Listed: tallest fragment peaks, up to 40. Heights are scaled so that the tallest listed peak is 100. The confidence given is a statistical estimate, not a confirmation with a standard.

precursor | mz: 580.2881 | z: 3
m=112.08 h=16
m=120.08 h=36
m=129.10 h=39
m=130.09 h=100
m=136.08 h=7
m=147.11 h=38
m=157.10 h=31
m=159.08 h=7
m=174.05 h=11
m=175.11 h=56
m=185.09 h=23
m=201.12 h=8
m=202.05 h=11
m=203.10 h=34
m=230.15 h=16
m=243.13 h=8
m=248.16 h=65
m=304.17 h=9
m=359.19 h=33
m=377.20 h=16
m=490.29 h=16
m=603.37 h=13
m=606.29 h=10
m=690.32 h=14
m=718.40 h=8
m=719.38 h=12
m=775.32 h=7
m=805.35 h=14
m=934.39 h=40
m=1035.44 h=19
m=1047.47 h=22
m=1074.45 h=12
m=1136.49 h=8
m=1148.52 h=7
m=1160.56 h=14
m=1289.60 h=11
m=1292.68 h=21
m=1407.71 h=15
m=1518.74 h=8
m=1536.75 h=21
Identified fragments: 147.11 y1; 248.16 y2; 377.20 y3; 490.29 y4; 603.37 y5; 718.40 y6; 1292.68 y11; 1407.71 y12; 1536.75 y13; 203.10 b2; 775.32 b7; 1136.49 b10; 129.10 y1-H2O; 130.09 y1-NH3; 230.15 y2-H2O; 359.19 y3-H2O; 1518.74 y13-H2O; 185.09 b2-H2O; 175.11 a2; 243.13 internal-IE; 120.08 immonium F
Match: TTEDGRDVFDIIETK (0.99)
Precursor error: +0.2 ppm
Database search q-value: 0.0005
Protein match: Trafficking protein particle complex subunit (LOC118264948, A0A2H1WZY7)
Species: Spodoptera frugiperda
Stretches of unproven order: G5-D7, V8-F9

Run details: Species listed for the study: Spodoptera frugiperda and Trichoplusia ni. Sample conditions: strain: Sf21; material: cells; extract: tryptic peptides, high pH reversed-phase prefractionated; method: MaxQuant Andromeda peak list, HCD FTMS. Proteins were digested with trypsin. The software merged each recognised isotope cluster into one peak at charge 1.